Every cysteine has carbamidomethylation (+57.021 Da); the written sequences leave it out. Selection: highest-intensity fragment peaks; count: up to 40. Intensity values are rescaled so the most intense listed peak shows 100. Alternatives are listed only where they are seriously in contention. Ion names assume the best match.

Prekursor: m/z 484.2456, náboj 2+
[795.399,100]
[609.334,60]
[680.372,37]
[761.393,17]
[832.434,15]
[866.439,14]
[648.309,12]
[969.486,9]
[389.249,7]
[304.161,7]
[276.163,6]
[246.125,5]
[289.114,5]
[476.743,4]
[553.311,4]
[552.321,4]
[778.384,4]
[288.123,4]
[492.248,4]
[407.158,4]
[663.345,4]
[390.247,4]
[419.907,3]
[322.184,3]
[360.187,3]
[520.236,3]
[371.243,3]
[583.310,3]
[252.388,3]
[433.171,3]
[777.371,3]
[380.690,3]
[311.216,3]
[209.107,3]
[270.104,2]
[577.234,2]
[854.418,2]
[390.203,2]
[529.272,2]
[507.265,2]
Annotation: y2 +TR (276.163); y3 +L (389.249); y4 +Y (552.321); y5 +G (609.334); y6 +A (680.372); y7 +D (795.399); y8 +A (866.439); b3 +TAD (288.123); y3-H2O (371.243); y6-NH3 (663.345); y7-NH3 (778.384); b3-H2O (270.104); int DAGY (407.158)
Interpretation: TADAGYLTR, very strong
Precursor error: -0.4 ppm; Intensity explained: 65%; Bond coverage: 7 of 8; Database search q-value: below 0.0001; Protein: DNA-directed RNA polymerase subunit beta' (rpoC, A5FIJ4); Residues: 805-813; Species: Flavobacterium johnsoniae; Observed mass: 966.477 Da

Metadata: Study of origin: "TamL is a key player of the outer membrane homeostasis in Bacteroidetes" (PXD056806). The sample analysed here came from Flavobacterium johnsoniae. Sample conditions: medium: CYE medium. Protease for the digest: trypsin. The experiment used timsTOF Pro as its mass spectrometer.